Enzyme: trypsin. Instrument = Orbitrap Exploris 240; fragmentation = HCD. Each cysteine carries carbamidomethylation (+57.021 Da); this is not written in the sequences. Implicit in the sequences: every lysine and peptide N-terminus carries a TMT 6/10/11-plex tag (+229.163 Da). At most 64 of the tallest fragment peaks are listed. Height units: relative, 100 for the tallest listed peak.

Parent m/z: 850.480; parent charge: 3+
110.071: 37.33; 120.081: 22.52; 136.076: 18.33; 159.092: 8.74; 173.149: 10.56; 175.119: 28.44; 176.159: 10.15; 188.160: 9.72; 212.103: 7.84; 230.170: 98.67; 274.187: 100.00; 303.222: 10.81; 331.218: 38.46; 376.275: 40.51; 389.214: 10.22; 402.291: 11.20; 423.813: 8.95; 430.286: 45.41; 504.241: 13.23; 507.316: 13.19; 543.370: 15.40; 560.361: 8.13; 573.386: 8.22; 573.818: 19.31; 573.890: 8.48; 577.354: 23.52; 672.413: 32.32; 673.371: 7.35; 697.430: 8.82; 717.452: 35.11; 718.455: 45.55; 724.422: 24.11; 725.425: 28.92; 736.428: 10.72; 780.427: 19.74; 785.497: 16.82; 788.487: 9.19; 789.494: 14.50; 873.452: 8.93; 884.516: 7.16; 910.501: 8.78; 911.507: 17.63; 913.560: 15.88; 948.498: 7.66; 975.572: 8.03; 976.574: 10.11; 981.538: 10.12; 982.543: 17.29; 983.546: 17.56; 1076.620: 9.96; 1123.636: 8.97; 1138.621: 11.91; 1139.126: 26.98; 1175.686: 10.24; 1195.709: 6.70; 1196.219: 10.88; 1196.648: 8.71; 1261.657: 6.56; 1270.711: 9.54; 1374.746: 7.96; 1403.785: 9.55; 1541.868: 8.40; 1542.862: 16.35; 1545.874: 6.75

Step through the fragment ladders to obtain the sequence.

In neutral form, the 3+ precursor at m/z 850.480 has a mass of 2548.418 Da.

The y series is read from the C-terminus and starts from water plus a proton (19.018):
y1 175.119: +156.101 = R
y2 274.187: +99.068 = V
y3 389.214: +115.027 = D
y4 504.241: +115.027 = D
y ion 1261.657: +757.416 = a gap of unknown composition
y ion 1374.746: +113.089 = L/I
Step from the last y ion to MH+: 1174.68 = a gap of unknown composition

For the b series, read from the N-terminus and start from a proton (1.007):
b1 331.218: +330.211 = T with the terminal +229.16
b2 430.286: +99.068 = V
b3 543.370: +113.084 = L/I
b4 672.413: +129.043 = E
b5 785.497: +113.084 = L/I
b6 913.560: +128.063 = Q
b7 1076.620: +163.060 = Y
b8 1175.686: +99.066 = V
b10 1403.785: +228.099 = perhaps D + L/I, or E + V, or M + P, or N + N (order unknown)

From b 1403.785, y 1261.657 and the neutral mass: 115.01 = D
From b 1403.785, y 504.241 and the neutral mass: 642.41 = a gap of unknown composition

Result: TVLELQYVLD<gap 642.41>DDVR, incomplete where a mass is shown. L = Leu or Ile.

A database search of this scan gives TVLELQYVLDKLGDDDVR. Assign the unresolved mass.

642.41 = K(+229.16)LGD (calculated 642.390)
Calculated mass 2548.415 Da; observed 2548.418 Da.

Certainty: confident
Marked peaks: Imm-Y at 136.076; y_1 at 175.119; whole tag at 230.170; y_2 at 274.187; a_1 at 303.222; b_1 at 331.218; y_3 at 389.214; a_2 at 402.291; b_2 at 430.286; y_4 at 504.241; b_3 at 543.370; y_8++ at 573.818; b_4 at 672.413; b_5 at 785.497; b_6 at 913.560; b_7 at 1076.620; b_16++ at 1138.621; b_16++ 13C at 1139.126; b_8 at 1175.686; y_9 at 1261.657; y_10 at 1374.746; b_10 at 1403.785
Probable second peptide in the scan: TVFFWAPIMK, charge 2, m/z 849.50; its peaks: y_1 at 376.275; y_2 at 507.316; b_3 at 577.354; y_4 at 717.452; b_4 at 724.422; y_5 at 788.487; b_5 at 910.501; b_6 at 981.538